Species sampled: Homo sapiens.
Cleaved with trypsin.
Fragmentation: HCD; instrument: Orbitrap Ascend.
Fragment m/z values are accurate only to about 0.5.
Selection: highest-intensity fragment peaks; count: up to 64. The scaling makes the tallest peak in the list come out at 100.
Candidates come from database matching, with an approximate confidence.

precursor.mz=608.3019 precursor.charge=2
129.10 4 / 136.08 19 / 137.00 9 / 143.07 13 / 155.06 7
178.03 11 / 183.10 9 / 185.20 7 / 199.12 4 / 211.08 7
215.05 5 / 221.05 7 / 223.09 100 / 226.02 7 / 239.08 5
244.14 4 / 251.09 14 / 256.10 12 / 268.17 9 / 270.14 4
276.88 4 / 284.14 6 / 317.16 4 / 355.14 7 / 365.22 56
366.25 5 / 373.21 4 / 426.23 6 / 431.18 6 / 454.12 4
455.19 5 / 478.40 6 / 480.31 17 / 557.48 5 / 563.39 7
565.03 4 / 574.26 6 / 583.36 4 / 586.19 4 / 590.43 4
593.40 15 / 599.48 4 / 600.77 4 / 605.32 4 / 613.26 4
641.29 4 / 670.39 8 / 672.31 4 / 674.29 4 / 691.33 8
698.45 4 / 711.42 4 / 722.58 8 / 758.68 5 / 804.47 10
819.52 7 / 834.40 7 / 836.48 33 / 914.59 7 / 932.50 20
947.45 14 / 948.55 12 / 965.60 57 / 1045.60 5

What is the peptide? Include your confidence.
SYENELDPLK(+8.01)
Certainty: 99%

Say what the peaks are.
136.08 [immonium Y], 155.06 [y(1)], 223.09 [a(2)], 251.09 [b(2)], 268.17 [y(2)], 365.22 [y(3)], 366.25 [y(3) 13C], 480.31 [y(4)], 593.40 [y(5)], 605.32 [b(5)-H2O], 722.58 [y(6)], 819.52 [y(7)-NH3], 834.40 [b(7)-NH3], 836.48 [y(7)], 947.45 [y(8)-H2O], 965.60 [y(8)]

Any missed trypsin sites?
No site was missed.